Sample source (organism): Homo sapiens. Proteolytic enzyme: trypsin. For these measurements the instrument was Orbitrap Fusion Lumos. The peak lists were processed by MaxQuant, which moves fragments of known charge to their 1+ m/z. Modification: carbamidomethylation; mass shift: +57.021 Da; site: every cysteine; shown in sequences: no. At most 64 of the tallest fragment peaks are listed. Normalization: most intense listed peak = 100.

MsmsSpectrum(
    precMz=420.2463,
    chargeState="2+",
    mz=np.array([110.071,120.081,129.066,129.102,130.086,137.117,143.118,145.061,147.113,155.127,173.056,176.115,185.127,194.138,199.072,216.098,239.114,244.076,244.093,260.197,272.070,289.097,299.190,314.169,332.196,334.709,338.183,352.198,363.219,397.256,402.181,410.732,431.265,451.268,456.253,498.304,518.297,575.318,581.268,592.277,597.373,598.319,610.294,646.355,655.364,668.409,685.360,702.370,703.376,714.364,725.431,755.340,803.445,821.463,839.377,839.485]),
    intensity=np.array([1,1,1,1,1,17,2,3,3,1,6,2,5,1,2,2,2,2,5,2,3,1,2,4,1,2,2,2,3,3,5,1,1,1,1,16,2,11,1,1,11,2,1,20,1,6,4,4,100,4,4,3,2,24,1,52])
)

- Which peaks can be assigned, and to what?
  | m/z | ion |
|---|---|
| 120.081 | F immonium |
| 129.066 | GA internal |
| 145.061 | GS internal |
| 185.127 | y1 |
| 194.138 | b2 |
| 216.098 | AGS internal |
| 332.196 | y2 |
| 431.265 | y3 |
| 518.297 | y4 |
| 575.318 | y5 |
| 646.355 | y6 |
| 655.364 | b7 |
| 685.360 | y7-H2O |
| 703.376 | y7 |
| 839.485 | precursor |

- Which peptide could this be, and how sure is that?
  1. K[Label:13C(6)15N(2)]GAGSVFR[Label:13C(6)15N(4)] | secure, 99%

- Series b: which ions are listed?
  b2 and b7.

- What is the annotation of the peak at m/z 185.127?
  The m/z 185.127 peak is y1, meaning the last residue (R), charge 1+.

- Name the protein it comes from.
  Large ribosomal subunit protein uL2 (RPL8, P62917), residues 10 to 17.

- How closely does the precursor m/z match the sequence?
  Against the calculated m/z of 420.2463, the error is +0.1 ppm.